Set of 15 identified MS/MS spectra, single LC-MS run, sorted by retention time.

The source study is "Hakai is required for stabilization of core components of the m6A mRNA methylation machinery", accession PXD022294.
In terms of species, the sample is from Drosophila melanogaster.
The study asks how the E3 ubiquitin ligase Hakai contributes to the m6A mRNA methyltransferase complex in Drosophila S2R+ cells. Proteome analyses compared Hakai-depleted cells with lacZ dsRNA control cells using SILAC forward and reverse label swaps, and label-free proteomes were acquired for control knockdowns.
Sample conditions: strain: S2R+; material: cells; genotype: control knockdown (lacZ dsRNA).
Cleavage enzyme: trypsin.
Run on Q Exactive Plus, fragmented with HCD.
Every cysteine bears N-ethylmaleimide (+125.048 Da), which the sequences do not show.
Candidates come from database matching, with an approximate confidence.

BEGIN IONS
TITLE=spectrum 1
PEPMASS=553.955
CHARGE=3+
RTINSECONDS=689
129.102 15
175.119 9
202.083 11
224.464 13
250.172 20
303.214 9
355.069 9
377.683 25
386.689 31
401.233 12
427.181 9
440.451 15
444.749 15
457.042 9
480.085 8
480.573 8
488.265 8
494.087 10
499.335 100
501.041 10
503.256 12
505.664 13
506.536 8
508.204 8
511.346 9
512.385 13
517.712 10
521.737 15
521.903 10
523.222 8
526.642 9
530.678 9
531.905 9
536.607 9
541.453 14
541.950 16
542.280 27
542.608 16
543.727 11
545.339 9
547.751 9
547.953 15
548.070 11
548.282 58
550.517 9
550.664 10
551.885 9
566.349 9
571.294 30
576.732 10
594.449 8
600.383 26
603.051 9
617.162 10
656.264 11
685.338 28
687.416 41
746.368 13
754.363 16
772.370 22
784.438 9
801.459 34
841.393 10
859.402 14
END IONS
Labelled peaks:
* 303.214 = y2
* 499.335 = y4
* 250.172 = y4(2+)
* 600.383 = y5
* 687.416 = y6
* 801.459 = y7
* 401.233 = y7(2+)
* 444.749 = y8(2+)
* 488.265 = y9(2+)
* 571.294 = b5
* 685.338 = b6
* 772.370 = b7
* 386.689 = b7(2+)
* 859.402 = b8
* 129.102 = y1-H2O
* 784.438 = y7-NH3
* 754.363 = b7-H2O
* 377.683 = b7-H2O(2+)
* 841.393 = b8-H2O
* 521.737 = b10-H2O(2+)
* 547.953 = prec-H2O(3+)
* 548.282 = prec-NH3(3+)
* 202.083 = int. NS
Hits:
#1 RQQSANSSNSTPVRK, high

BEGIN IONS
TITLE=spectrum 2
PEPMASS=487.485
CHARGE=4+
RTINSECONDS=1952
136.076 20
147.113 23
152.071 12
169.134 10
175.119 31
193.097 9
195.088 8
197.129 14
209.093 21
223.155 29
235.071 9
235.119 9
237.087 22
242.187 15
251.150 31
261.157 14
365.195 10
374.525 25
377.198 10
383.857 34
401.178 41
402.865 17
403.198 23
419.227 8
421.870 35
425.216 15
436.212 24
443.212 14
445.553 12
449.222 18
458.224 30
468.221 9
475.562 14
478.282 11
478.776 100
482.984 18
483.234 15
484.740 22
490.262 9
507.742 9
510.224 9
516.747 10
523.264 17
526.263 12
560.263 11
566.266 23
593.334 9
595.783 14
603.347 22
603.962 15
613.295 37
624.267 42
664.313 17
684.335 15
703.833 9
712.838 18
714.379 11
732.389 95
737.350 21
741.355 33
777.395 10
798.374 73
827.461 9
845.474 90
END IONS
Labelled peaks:
* 175.119 = y1
* 425.216 = y3
* 526.263 = y4
* 613.295 = y5
* 684.335 = y6
* 741.355 = y7
* 798.374 = y8
* 468.221 = y9(2+)
* 516.747 = y10(2+)
* 595.783 = y12(2+)
* 664.313 = y13(2+)
* 443.212 = y13(3+)
* 712.838 = y14(2+)
* 475.562 = y14(3+)
* 566.266 = y17(3+)
* 603.962 = y18(3+)
* 251.150 = b2
* 523.264 = b5
* 458.224 = b9(2+)
* 383.857 = b11(3+)
* 402.865 = b12(3+)
* 421.870 = b13(3+)
* 445.553 = b14(3+)
* 507.742 = y10-H2O(2+)
* 703.833 = y14-H2O(2+)
* 449.222 = b9-H2O(2+)
* 223.155 = a2
* 482.984 = prec-H2O(4+)
* 483.234 = prec-NH3(4+)
* 195.088 = int. HG
* 235.119 = int. PH
* 136.076 = immonium Y
* 403.198 = b12(3+) iso1
Hits:
#1 HLGNTPHGTPHGGASTYSR, high

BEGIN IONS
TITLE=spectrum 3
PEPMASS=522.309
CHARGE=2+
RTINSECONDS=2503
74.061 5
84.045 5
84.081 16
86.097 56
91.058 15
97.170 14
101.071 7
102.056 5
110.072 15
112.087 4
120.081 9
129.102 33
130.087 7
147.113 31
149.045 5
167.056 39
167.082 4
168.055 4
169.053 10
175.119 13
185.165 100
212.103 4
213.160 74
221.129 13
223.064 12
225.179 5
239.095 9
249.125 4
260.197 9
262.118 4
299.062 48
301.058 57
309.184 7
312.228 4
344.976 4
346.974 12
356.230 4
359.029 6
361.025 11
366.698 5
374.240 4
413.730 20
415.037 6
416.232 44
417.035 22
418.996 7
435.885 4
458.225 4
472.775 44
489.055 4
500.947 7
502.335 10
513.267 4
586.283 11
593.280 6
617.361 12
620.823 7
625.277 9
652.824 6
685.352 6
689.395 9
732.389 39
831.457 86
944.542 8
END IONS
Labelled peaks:
* 147.113 = y1
* 374.240 = y3
* 502.335 = y4
* 617.361 = y5
* 309.184 = y5(2+)
* 732.389 = y6
* 366.698 = y6(2+)
* 831.457 = y7
* 416.232 = y7(2+)
* 944.542 = y8
* 472.775 = y8(2+)
* 213.160 = b2
* 312.228 = b3
* 129.102 = y1-H2O
* 130.087 = y1-NH3
* 356.230 = y3-H2O
* 185.165 = a2
* 458.225 = int. VDDK
* 84.045 = immonium Q-NH3
* 84.081 = immonium K-NH3
* 86.097 = immonium L/I
* 101.071 = immonium Q
Hits:
#1 VLVDDKQVK, high

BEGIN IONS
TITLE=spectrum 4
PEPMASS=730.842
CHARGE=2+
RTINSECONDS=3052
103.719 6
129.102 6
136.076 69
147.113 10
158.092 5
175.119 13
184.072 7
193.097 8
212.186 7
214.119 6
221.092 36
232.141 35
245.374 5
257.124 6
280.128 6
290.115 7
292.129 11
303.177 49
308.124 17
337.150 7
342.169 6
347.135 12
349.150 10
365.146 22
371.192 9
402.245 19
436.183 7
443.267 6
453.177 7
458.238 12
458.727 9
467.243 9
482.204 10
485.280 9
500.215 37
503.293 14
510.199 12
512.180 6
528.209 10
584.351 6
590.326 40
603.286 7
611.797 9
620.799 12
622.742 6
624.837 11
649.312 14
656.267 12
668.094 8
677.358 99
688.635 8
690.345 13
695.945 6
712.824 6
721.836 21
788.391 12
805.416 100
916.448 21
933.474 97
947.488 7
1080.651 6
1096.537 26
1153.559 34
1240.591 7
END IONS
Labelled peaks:
* 175.119 = y1
* 232.141 = y2
* 303.177 = y3
* 402.245 = y4
* 503.293 = y5
* 590.326 = y6
* 677.358 = y7
* 805.416 = y8
* 933.474 = y9
* 467.243 = y9(2+)
* 1096.537 = y10
* 1153.559 = y11
* 1240.591 = y12
* 620.799 = y12(2+)
* 649.312 = y13(2+)
* 221.092 = b2
* 308.124 = b3
* 365.146 = b4
* 528.209 = b5
* 656.267 = b6
* 158.092 = y1-NH3
* 485.280 = y5-H2O
* 788.391 = y8-NH3
* 916.448 = y9-NH3
* 458.238 = y9-H2O(2+)
* 458.727 = y9-NH3(2+)
* 611.797 = y12-H2O(2+)
* 290.115 = b3-H2O
* 347.135 = b4-H2O
* 510.199 = b5-H2O
* 193.097 = a2
* 280.128 = a3
* 337.150 = a4
* 500.215 = a5
* 721.836 = prec-H2O(2+)
* 257.124 = int. QQ
* 292.129 = int. YQ
* 349.150 = int. GYQ
* 436.183 = int. SGYQ
* 136.076 = immonium Y
Hits:
#1 YGSGYQQSSTVAGR, high

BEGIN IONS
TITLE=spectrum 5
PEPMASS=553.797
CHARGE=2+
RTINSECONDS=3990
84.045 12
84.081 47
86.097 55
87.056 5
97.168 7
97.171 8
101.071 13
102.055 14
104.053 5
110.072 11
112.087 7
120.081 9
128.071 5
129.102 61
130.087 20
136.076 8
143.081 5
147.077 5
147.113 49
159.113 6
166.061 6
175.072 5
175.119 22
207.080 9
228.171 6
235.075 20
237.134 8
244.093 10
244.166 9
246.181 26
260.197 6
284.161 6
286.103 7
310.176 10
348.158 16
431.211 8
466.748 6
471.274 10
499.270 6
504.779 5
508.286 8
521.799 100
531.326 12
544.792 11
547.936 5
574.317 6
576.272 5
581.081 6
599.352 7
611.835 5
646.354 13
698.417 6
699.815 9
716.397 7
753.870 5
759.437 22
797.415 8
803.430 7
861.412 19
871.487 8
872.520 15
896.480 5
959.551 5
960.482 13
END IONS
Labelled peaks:
* 147.113 = y1
* 246.181 = y2
* 531.326 = y4
* 646.354 = y5
* 759.437 = y6
* 872.520 = y7
* 959.551 = y8
* 235.075 = b2
* 348.158 = b3
* 576.272 = b5
* 861.412 = b7
* 431.211 = b7(2+)
* 960.482 = b8
* 129.102 = y1-H2O
* 130.087 = y1-NH3
* 228.171 = y2-H2O
* 471.274 = y8-H2O(2+)
* 284.161 = b3-CH4SO
* 797.415 = b7-CH4SO
* 896.480 = b8-CH4SO
* 207.080 = a2
* 521.799 = prec-CH4SO(2+)
* 544.792 = prec-H2O(2+)
* 84.045 = immonium E-H2O
* 84.081 = immonium K-NH3
* 86.097 = immonium L/I
* 102.055 = immonium E
* 104.053 = immonium M
* 112.087 = immonium R-NH3
Hits:
#1 M(ox)SLLDREVK, high

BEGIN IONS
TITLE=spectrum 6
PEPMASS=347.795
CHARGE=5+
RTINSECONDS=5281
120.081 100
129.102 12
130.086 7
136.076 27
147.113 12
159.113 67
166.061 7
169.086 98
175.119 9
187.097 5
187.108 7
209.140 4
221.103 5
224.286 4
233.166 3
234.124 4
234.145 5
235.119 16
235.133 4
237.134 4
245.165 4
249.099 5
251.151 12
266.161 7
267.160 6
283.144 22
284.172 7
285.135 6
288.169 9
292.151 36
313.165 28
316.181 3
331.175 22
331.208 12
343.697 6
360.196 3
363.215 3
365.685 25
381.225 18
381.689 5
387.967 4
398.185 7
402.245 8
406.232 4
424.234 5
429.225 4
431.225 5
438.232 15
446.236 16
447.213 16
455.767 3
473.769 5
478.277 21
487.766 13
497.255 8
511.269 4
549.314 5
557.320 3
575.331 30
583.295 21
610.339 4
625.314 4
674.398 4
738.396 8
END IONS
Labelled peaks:
* 147.113 = y1
* 284.172 = y2
* 381.225 = y3
* 478.277 = y4
* 575.331 = y5
* 288.169 = y5(2+)
* 674.398 = y6
* 406.232 = y7(2+)
* 187.108 = b2
* 129.102 = y1-H2O
* 130.086 = y1-NH3
* 266.161 = y2-H2O
* 363.215 = y3-H2O
* 159.113 = a2
* 360.196 = int. M(ox)VI
* 398.185 = int. LHM(ox)
* 429.225 = int. PPPH
* 497.255 = int. VLHM(ox)
Hits:
#1 SVLHM(ox)VIQHVPPPHK, high

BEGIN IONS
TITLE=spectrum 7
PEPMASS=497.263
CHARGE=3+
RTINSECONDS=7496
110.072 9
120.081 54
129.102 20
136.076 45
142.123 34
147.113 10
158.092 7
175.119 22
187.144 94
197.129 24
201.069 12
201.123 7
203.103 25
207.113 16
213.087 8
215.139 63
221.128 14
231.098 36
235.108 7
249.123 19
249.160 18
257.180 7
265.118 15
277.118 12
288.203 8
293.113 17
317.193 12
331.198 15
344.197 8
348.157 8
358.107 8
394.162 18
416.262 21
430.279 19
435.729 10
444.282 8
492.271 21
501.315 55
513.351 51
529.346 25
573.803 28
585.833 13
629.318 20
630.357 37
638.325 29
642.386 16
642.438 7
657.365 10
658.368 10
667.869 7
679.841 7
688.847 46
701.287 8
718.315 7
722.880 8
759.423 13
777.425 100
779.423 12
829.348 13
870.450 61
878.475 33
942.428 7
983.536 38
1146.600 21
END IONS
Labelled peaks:
* 147.113 = y1
* 513.351 = y4
* 257.180 = y4(2+)
* 870.450 = y6
* 435.729 = y6(2+)
* 983.536 = y7
* 492.271 = y7(2+)
* 1146.600 = y8
* 573.803 = y8(2+)
* 638.325 = y9(2+)
* 688.847 = y10(2+)
* 215.139 = b2
* 129.102 = y1-H2O
* 629.318 = y9-H2O(2+)
* 679.841 = y10-H2O(2+)
* 197.129 = b2-H2O
* 187.144 = a2
* 203.103 = int. TE-CO
* 213.087 = int. TE-H2O
* 231.098 = int. TE
* 265.118 = int. EY-CO
* 293.113 = int. EY
* 358.107 = int. CE
* 394.162 = int. TEY
* 136.076 = immonium Y
Hits:
#1 ITEYLCEPLRK, high

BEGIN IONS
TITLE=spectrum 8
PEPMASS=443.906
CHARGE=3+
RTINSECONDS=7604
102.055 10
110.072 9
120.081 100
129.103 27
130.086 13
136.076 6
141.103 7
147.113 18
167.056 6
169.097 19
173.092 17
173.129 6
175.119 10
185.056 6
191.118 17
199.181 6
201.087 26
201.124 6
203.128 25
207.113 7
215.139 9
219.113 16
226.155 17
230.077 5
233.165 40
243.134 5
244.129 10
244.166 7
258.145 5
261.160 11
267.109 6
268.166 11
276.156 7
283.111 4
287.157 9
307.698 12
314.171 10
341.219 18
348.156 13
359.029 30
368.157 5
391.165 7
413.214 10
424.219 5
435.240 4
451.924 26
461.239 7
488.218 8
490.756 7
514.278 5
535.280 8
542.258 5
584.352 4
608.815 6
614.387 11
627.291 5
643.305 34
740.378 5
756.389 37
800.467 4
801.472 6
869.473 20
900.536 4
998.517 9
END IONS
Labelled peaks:
* 147.113 = y1
* 276.156 = y2
* 413.214 = y3
* 207.113 = y3(2+)
* 542.258 = y4
* 643.305 = y5
* 756.389 = y6
* 869.473 = y7
* 435.240 = y7(2+)
* 998.517 = y8
* 535.280 = y9(2+)
* 608.815 = y10(2+)
* 261.160 = b2
* 461.239 = b4
* 129.103 = y1-H2O
* 130.086 = y1-NH3
* 258.145 = y2-H2O
* 490.756 = y8-H2O(2+)
* 233.165 = a2
* 173.092 = int. AE-CO
* 191.118 = int. FA-CO
* 201.087 = int. AE
* 215.139 = int. LT
* 219.113 = int. FA
* 243.134 = int. EI
* 267.109 = int. EH
* 314.171 = int. AEI
* 348.156 = int. FAE
* 368.157 = int. TEH
* 102.055 = immonium E
* 110.072 = immonium H
* 120.081 = immonium F
Hits:
#1 LFAEILTEHEK, high

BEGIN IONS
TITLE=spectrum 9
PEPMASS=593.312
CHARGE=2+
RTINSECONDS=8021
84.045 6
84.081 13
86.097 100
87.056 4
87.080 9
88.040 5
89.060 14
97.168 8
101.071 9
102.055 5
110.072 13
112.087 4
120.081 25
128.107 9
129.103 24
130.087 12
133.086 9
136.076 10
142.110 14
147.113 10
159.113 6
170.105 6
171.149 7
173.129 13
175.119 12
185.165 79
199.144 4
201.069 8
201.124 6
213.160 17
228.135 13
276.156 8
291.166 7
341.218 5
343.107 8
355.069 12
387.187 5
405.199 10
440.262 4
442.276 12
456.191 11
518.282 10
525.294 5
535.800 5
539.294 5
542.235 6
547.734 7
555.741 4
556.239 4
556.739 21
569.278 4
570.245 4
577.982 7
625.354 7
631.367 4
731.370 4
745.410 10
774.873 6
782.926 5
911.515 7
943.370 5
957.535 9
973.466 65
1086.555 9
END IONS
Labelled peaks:
* 147.113 = y1
* 276.156 = y2
* 405.199 = y3
* 518.282 = y4
* 631.367 = y5
* 745.410 = y6
* 973.466 = y7
* 1086.555 = y8
* 213.160 = b2
* 129.103 = y1-H2O
* 130.087 = y1-NH3
* 387.187 = y3-H2O
* 185.165 = a2
* 228.135 = int. NL
* 341.218 = int. NLI
* 343.107 = int. CN
* 456.191 = int. ICN
* 569.278 = int. ICNL
* 84.045 = immonium E-H2O
* 84.081 = immonium K-NH3
* 86.097 = immonium L/I
* 87.056 = immonium N
* 102.055 = immonium E
Hits:
#1 VICNLIEEK, high

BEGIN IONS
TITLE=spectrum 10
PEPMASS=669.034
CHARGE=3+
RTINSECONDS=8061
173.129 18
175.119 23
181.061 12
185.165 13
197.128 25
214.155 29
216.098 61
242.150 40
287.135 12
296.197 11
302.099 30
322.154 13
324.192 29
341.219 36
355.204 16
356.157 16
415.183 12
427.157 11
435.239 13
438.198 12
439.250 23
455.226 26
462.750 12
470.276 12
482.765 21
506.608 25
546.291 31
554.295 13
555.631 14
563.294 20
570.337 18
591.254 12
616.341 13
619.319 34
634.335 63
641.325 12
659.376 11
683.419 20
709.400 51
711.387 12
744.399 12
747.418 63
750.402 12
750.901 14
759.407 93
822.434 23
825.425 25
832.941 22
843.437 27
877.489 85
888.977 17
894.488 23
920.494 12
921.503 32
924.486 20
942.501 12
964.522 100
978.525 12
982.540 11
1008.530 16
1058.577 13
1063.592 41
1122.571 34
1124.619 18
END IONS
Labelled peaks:
* 709.400 = y6
* 355.204 = y6(2+)
* 877.489 = y8
* 439.250 = y8(2+)
* 964.522 = y9
* 482.765 = y9(2+)
* 1063.592 = y10
* 759.407 = y15(2+)
* 832.941 = y16(2+)
* 555.631 = y16(3+)
* 242.150 = b2
* 341.219 = b3
* 843.437 = b8
* 942.501 = b9
* 750.402 = y15-H2O(2+)
* 750.901 = y15-NH3(2+)
* 324.192 = b3-NH3
* 470.276 = b4-H2O
* 711.387 = b7-H2O
* 825.425 = b8-H2O
* 924.486 = b9-H2O
* 214.155 = a2
* 216.098 = int. SQ
* 356.157 = int. PGSN
* 455.226 = int. PGSNV
* 554.295 = int. PGSNVV
* 563.294 = int. PHSQL
Hits:
#1 QLVFPGSNVVSPAPHSQLK, fairly high

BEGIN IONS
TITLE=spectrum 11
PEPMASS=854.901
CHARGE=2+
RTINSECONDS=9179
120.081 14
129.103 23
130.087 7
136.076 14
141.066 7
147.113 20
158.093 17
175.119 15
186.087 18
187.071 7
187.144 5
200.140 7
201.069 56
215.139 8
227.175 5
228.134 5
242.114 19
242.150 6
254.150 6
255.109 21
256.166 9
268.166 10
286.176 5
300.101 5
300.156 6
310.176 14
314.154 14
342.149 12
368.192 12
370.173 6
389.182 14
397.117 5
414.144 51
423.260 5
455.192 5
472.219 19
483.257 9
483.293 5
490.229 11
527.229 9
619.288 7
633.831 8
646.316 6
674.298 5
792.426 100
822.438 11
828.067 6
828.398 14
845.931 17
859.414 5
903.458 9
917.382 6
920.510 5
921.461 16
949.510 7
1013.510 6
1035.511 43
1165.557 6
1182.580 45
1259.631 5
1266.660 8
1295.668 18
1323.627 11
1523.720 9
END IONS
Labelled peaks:
* 147.113 = y1
* 310.176 = y2
* 423.260 = y3
* 792.426 = y7
* 921.461 = y8
* 1035.511 = y9
* 1182.580 = y10
* 1295.668 = y11
* 1523.720 = y12
* 186.087 = b2
* 414.144 = b3
* 527.229 = b4
* 674.298 = b5
* 917.382 = b7
* 129.103 = y1-H2O
* 130.087 = y1-NH3
* 903.458 = y8-H2O
* 1165.557 = y10-NH3
* 397.117 = b3-NH3
* 158.093 = a2
* 242.114 = int. PGS
* 242.150 = int. QI
* 300.101 = int. AC
* 314.154 = int. CL-CO
* 342.149 = int. CL
* 370.173 = int. PGSQ
* 483.257 = int. PGSQI
* 646.316 = int. PGSQIY
* 120.081 = immonium F
* 136.076 = immonium Y
Hits:
#1 NACLFNEPGSQIYK, high

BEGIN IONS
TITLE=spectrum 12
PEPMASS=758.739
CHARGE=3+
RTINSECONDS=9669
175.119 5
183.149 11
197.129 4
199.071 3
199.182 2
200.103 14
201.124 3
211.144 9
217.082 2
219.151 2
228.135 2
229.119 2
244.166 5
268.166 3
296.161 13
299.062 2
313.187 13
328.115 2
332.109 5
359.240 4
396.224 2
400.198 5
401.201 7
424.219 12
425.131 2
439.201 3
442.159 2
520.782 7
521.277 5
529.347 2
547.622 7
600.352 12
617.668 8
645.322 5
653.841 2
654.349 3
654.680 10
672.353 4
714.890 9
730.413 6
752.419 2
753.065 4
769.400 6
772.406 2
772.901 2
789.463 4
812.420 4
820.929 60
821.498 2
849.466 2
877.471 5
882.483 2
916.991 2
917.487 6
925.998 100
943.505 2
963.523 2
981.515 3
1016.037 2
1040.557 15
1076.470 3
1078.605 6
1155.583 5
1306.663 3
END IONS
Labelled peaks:
* 175.119 = y1
* 359.240 = y3
* 600.352 = y9(2+)
* 714.890 = y11(2+)
* 772.406 = y12(2+)
* 820.929 = y13(2+)
* 877.471 = y14(2+)
* 925.998 = y15(2+)
* 296.161 = b3
* 424.219 = b4
* 521.277 = b5
* 812.420 = y13-NH3(2+)
* 916.991 = y15-H2O(2+)
* 917.487 = y15-NH3(2+)
* 981.515 = y16-NH3(2+)
* 197.129 = a2
* 268.166 = a3
* 396.224 = a4
* 753.065 = prec-NH3(3+)
* 183.149 = int. PL-CO
* 200.103 = int. AQ
* 211.144 = int. PL
* 313.187 = int. IAQ
* 442.159 = int. PDND
* 772.901 = y12(2+) iso1
Hits:
#1 (pyro)-QIAQPLPDNDKRWELQIAR, high

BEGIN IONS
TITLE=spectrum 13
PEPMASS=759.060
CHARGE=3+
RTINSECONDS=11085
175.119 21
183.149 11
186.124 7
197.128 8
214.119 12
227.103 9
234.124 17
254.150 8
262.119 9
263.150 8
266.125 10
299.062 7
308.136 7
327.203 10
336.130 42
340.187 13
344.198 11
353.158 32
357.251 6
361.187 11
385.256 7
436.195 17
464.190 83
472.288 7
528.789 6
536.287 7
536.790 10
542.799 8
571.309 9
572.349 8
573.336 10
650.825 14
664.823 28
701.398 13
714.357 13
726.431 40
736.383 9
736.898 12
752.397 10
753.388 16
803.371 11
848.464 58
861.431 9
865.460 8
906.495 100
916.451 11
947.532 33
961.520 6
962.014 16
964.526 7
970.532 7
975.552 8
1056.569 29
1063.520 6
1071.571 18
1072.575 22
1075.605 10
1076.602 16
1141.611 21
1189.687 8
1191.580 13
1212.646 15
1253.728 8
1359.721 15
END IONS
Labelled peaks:
* 175.119 = y1
* 385.256 = y3
* 472.288 = y4
* 573.336 = y5
* 701.398 = y6
* 848.464 = y7
* 947.532 = y8
* 542.799 = y9(2+)
* 1141.611 = y10
* 571.309 = y10(2+)
* 1212.646 = y11
* 1359.721 = y12
* 736.898 = y13(2+)
* 906.495 = y16(2+)
* 970.532 = y17(2+)
* 336.130 = b3
* 464.190 = b4
* 803.371 = b7
* 916.451 = b8
* 1063.520 = b9
* 1191.580 = b11
* 664.823 = b12(2+)
* 714.357 = b13(2+)
* 961.520 = y17-H2O(2+)
* 962.014 = y17-NH3(2+)
* 308.136 = a3
* 436.195 = a4
* 753.388 = prec-NH3(3+)
* 227.103 = int. PE
* 266.125 = int. HQ
* 340.187 = int. PEL
* 353.158 = int. SHQ
Hits:
#1 (pyro)-QSHQPELLFAGHVFQTSPLR, high

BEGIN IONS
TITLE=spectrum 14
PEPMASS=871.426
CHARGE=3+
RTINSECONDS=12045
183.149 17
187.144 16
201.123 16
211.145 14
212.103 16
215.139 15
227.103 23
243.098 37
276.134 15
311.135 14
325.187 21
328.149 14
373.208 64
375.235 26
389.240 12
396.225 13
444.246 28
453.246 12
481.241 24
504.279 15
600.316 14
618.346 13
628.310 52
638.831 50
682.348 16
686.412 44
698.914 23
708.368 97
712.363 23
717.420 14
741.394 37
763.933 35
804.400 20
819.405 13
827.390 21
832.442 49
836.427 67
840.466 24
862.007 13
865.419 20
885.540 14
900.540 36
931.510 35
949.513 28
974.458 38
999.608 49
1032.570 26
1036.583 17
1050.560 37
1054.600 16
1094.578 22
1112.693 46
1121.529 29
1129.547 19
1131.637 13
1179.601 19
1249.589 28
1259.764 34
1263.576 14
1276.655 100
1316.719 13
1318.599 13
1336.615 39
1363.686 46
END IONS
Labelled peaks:
* 375.235 = y3
* 504.279 = y4
* 708.368 = y6
* 836.427 = y7
* 949.513 = y8
* 1050.560 = y9
* 1179.601 = y10
* 1276.655 = y11
* 638.831 = y11(2+)
* 1363.686 = y12
* 682.348 = y12(2+)
* 712.363 = b7
* 827.390 = b8
* 974.458 = b9
* 1121.529 = b10
* 1249.589 = b11
* 1336.615 = b12
* 819.405 = y7-NH3
* 227.103 = b2-NH3
* 1318.599 = b12-H2O
* 865.419 = prec-H2O(3+)
* 187.144 = int. TL-CO
* 201.123 = int. SI
* 212.103 = int. PN
* 215.139 = int. TL
* 276.134 = int. FQ
* 325.187 = int. PNI
* 328.149 = int. PET
Hits:
#1 KDGSPNIDFFQSPETLQGFESIR, high

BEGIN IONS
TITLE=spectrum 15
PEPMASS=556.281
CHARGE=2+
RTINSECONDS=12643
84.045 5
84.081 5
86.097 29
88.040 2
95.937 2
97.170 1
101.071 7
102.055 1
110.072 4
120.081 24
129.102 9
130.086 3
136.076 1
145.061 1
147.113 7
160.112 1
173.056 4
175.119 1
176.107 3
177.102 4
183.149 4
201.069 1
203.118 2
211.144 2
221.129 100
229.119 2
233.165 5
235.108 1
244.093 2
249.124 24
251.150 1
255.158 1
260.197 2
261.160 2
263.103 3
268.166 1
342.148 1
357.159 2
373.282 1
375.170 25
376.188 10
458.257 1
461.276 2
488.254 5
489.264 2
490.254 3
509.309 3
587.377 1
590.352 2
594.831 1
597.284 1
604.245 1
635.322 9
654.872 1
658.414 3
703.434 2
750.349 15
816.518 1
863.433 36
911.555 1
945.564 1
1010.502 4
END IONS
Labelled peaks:
* 147.113 = y1
* 375.170 = y2
* 488.254 = y3
* 635.322 = y4
* 750.349 = y5
* 863.433 = y6
* 1010.502 = y7
* 249.124 = b2
* 129.102 = y1-H2O
* 130.086 = y1-NH3
* 357.159 = y2-H2O
* 221.129 = a2
* 229.119 = int. LD
* 233.165 = int. FL-CO
* 235.108 = int. DF-CO
* 261.160 = int. FL
* 263.103 = int. DF
* 342.148 = int. IC
* 376.188 = int. FLD
* 604.245 = int. DFIC
* 84.081 = immonium K-NH3
* 86.097 = immonium L/I
* 88.040 = immonium D
* 120.081 = immonium F
Hits:
#1 TFLDFICK, high
Probably mixed in: LPGIQPLEILDSIKK [z=3] - b2 211.144, b3 268.166, b5 509.309, y5 590.352, y6 703.434, y7 816.518, y8 945.564